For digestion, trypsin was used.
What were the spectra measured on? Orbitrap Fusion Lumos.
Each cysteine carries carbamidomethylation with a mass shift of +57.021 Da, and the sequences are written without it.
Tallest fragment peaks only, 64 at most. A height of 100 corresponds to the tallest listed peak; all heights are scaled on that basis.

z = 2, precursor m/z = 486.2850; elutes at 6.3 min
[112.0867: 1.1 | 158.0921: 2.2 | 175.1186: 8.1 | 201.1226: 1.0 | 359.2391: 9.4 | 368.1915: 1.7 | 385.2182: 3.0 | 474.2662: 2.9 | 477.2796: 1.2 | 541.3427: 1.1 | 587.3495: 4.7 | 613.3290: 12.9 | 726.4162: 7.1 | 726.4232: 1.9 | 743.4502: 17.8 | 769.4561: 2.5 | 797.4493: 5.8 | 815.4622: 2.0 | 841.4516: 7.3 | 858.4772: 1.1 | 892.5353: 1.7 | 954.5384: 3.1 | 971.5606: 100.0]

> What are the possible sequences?
LDRLDLAR
Estimated confidence: 0.99

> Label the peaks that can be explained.
175.12: y1, 359.24: y3, 474.27: y4, 587.35: y5, 743.45: y6, 858.48: y7, 385.22: b3, 613.33: b5, 726.42: b6, 797.45: b7, 158.09: y1-NH3, 726.42: y6-NH3, 841.45: y7-NH3, 368.19: b3-NH3, 201.12: a2, 769.46: a7, 477.28: precursor-H2O(2+), 971.56: precursor, 112.09: imm(R-NH3)

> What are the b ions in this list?
b3, b5, b6 and b7.

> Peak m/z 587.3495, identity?
m/z 587.3495 represents y5, namely the last 5 residues (LDLAR), charge 1+.

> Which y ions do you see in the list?
y1, y3, y4, y5, y6 and y7.